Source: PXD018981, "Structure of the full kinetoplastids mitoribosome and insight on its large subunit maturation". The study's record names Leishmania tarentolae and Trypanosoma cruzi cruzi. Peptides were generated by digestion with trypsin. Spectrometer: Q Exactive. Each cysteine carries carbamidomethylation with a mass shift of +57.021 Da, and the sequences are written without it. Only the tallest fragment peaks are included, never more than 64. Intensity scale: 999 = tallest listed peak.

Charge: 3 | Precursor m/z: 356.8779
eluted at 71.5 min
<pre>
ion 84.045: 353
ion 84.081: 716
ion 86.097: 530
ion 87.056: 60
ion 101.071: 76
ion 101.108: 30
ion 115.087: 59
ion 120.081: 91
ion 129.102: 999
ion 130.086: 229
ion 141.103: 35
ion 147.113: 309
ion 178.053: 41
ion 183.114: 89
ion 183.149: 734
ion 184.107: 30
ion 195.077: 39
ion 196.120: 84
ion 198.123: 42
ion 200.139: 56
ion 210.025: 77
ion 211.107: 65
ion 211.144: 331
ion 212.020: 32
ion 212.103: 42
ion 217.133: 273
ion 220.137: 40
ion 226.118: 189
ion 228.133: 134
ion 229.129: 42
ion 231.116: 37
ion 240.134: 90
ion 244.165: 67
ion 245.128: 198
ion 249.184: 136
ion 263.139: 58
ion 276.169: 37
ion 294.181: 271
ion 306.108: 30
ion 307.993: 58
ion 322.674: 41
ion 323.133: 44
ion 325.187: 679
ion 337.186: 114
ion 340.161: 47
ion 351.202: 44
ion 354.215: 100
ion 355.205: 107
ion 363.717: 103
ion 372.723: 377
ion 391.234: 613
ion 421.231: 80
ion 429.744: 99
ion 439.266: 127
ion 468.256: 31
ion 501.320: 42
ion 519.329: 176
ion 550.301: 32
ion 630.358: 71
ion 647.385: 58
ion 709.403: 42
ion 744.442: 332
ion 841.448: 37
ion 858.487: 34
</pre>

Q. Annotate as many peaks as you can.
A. 147.113 = y1 +K; 294.181 = y2 +F; 391.234 = y3 +P; 196.120 = y3 2+; 519.329 = y4 +K; 647.385 = y5 +Q; 744.442 = y6 +P; 372.723 = y6 2+; 858.487 = y7 +N; 429.744 = y7 2+; 211.144 = b2 +PI; 325.187 = b3 +N; 550.301 = b5 +PQ; 129.102 = y1-H2O; 130.086 = y1-NH3; 276.169 = y2-H2O; 501.320 = y4-H2O; 630.358 = y5-NH3; 841.448 = y7-NH3; 421.231 = y7-NH3 2+; 183.149 = a2; 351.202 = precursor-NH3 3+; 184.107 = int(NP-CO); 198.123 = int(PQ-CO); 200.139 = int(IN-CO); 212.103 = int(NP); 217.133 = int(PF-CO); 226.118 = int(PQ); 228.133 = int(IN); 245.128 = int(PF); 340.161 = int(NPQ); 354.215 = int(PQK); 468.256 = int(NPQK); 84.045 = immonium Q-NH3; 84.081 = immonium K-NH3; 86.097 = immonium L/I; 87.056 = immonium N; 101.071 = immonium Q; 101.108 = immonium K; 120.081 = immonium F

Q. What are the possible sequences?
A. {"PINPQKPFK": "99%"}

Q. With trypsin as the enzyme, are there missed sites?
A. No, none.

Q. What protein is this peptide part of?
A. Pyruvate dehydrogenase E1 component subunit alpha (C3747_2g671, O96865, Trypanosoma cruzi), residues 16 to 24; it is shared, with other genes numbering 3.

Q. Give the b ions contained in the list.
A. b2, b3 and b5.

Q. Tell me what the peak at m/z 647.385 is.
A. The ion observed at m/z 647.385 is y5. It represents the last 5 residues (QKPFK), charge 1+.